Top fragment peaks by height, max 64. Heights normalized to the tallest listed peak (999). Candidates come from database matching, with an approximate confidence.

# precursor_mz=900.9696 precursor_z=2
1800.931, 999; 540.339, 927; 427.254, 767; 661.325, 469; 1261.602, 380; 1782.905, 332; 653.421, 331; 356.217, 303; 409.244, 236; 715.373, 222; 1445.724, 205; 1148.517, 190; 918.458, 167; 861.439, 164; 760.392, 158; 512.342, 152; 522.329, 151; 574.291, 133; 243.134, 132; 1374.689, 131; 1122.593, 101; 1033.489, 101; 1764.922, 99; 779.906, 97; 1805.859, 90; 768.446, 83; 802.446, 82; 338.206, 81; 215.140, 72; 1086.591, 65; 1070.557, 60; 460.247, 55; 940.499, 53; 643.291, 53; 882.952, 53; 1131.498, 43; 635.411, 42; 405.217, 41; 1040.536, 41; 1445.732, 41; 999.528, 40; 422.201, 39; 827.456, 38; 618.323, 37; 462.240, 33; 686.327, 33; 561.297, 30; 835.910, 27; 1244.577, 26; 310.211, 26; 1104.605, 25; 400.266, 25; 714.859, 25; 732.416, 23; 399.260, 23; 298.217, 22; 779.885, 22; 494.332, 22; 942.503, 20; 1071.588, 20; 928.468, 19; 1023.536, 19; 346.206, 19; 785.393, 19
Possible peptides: {"ELIAIIDDGTVSNNQAK": "99%"}
Modified residues: none; Chemical formula: C76H129N21O29; Theoretical neutral mass: 1799.9265 Da; Precursor error: -1.0 ppm; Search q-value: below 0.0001; Source protein: Aspartyl/glutamyl-tRNA(Asn/Gln) amidotransferase subunit B (gatB, B2UMA7); Location: 384-400; Taxon: Akkermansia muciniphila; Neutral mass: 1799.925 Da; Order taken from the database: E1-L2, Q15-K17
Peak assignments: 346.206 -> y3, 460.247 -> y4, 574.291 -> y5, 661.325 -> y6, 760.392 -> y7, 861.439 -> y8, 918.458 -> y9, 1033.489 -> y10, 1148.517 -> y11, 1261.602 -> y12, 1374.689 -> y13, 1445.724 -> y14, 779.906 -> y15++, 243.134 -> b2, 356.217 -> b3, 427.254 -> b4, 540.339 -> b5, 653.421 -> b6, 768.446 -> b7, 940.499 -> b9, 1131.498 -> y11-NH3, 1244.577 -> y12-NH3, 714.859 -> y14-NH3++, 338.206 -> b3-H2O, 409.244 -> b4-H2O, 522.329 -> b5-H2O, 635.411 -> b6-H2O, 1023.536 -> b10-H2O, 1122.593 -> b11-H2O, 215.140 -> a2, 399.260 -> a4, 512.342 -> a5, 1800.931 -> precursor
Apparently also in the isolation window: GLYQVGLAGNLPPVM[+15.9949]QK, charge 2, m/z 900.98; its peaks: 618.323 -> b6, 802.446 -> b8, 942.503 -> y8, 999.528 -> y9, 1070.557 -> y10, 1086.591 -> b11

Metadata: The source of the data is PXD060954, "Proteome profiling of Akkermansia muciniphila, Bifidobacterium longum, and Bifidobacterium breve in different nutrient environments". The analysed material came from Akkermansia muciniphila ATCC BAA-835. Experimental condition: strain: ATCC BAA-835; treatment: monoculture; medium: BHI base medium; material: cell pellet; time: 24 h. Proteolysis was carried out with trypsin. Mass spectrometer: timsTOF Pro.